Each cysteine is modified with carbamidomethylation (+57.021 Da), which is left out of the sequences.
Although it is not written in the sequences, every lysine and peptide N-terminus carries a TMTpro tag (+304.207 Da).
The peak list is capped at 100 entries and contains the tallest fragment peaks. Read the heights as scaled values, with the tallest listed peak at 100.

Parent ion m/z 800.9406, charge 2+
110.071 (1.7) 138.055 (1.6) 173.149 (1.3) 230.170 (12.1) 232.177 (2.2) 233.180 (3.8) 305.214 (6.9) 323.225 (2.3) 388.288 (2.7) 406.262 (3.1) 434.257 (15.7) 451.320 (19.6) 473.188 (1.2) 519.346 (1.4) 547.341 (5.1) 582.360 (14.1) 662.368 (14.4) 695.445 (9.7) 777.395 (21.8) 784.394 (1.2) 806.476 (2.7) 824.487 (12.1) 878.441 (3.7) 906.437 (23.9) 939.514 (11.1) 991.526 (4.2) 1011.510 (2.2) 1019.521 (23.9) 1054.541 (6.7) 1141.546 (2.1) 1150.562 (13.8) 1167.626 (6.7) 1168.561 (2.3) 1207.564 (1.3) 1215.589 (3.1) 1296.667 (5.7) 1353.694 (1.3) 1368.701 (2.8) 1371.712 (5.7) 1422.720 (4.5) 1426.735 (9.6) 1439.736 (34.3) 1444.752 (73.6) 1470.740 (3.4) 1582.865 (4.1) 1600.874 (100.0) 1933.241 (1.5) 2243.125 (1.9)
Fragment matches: whole tag 305.21, a1 406.26, b1 434.26, y1 451.32, int LDDE 473.19, a2 519.35, b2 547.34, y2 582.36, b3 662.37, y3 695.45, b4 777.40, y4-H2O 806.48, y4 824.49, a5 878.44, b5 906.44, y5 939.51, a6 991.53, b6 1019.52, y6 1054.54, b7 1150.56, y7 1167.63, precursor 1600.87
Assignment: ELDDELMK (99%)
Modifications: only the fixed ones; Molecular formula: C57[13C]14H119N11[15N]4O23S; Error: -0.5 ppm; Intensity explained: 63%; Bond coverage: 7 of 7; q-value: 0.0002; From protein: Ketimine reductase mu-crystallin (Crym, Q9QYU4); Location: 234-241; Organism: Rattus norvegicus; Order not fixed by the main ion series: none

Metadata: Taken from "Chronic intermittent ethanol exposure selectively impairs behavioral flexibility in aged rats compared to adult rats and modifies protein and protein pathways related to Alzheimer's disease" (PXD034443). The sample was taken from Rattus norvegicus. Recorded for this sample: material: hippocampus; time: young adult (8 weeks old at start); tmt mix: ethanol gavage and water gavage rats; fraction: 14. Proteolytic enzyme: trypsin. Acquisition was done on Q Exactive HF.